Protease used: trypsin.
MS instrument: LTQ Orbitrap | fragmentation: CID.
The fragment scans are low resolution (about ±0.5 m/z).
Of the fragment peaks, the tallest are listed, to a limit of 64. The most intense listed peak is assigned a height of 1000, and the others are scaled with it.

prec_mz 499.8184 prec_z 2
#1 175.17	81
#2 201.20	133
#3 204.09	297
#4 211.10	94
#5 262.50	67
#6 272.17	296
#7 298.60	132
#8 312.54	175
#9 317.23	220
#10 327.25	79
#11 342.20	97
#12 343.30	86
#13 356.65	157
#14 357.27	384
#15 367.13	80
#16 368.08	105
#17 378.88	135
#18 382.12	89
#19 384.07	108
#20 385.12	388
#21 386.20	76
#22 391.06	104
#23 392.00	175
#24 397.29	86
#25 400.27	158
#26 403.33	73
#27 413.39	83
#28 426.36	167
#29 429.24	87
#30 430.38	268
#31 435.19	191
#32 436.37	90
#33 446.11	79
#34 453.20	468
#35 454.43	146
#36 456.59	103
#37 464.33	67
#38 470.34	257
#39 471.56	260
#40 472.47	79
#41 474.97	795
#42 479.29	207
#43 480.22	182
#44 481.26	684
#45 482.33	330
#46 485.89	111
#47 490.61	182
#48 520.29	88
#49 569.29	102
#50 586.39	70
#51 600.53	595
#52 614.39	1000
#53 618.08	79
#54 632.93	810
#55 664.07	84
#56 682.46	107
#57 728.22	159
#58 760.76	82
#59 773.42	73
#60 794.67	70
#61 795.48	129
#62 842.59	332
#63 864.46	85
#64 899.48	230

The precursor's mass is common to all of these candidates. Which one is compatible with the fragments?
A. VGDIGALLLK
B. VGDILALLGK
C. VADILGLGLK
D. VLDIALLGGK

Chosen: B (VGDILALLGK).

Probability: 99%
Matched peaks: y2 (204.09), b3 (272.17), y3 (317.23), a4 (357.27), b4-H2O (367.13), b4 (385.12), b4 isotope (386.20), y4 (430.38), b6 (569.29), y6 (614.39), b7 (682.46), b8 (795.48), y8 (842.59), y9 (899.48)